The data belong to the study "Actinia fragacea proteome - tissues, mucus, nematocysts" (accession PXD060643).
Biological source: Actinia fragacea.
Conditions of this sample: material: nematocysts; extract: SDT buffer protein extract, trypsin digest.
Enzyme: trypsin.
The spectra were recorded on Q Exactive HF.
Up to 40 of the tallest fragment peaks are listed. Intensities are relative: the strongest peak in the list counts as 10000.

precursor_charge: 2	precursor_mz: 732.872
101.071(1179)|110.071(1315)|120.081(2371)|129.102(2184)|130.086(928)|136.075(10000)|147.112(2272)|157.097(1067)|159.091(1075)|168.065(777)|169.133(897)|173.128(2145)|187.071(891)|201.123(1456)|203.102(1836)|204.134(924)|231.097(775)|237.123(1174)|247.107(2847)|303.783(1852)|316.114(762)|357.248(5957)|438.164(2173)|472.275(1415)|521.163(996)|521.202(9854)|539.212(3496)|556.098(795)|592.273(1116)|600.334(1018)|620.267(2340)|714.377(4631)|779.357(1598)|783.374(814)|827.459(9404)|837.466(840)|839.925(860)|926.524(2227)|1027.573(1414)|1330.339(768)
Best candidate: [Gln->pyro-Glu]-QYYTVLNQDPLK
Certainty: confident
Also possible: none
Elemental formula: C68H101N15O21
Intensity explained: 74%
Source protein: Ras GTPase-activating protein-binding protein 1-like (LOC116297612, A0A6P8I1S4)
Residues: 27-38
Precursor neutral mass: 1463.729 Da
Order not shown by the fragments: Q1-Y3, P10-L11
Peak assignments:
mz,ion
136.08,immonium Y
521.20,b(4)-H2O
827.46,y(7)
357.25,y(3)
714.38,y(6)
539.21,b(4)
247.11,a(2)
620.27,b(5)-H2O
147.11,y(1)
926.52,y(8)
129.10,y(1)-H2O
438.16,b(3)
173.13,internal TV-CO
201.12,internal TV
472.28,y(4)
1027.57,y(9)
101.07,immonium Q
600.33,y(5)
130.09,y(1)-NH3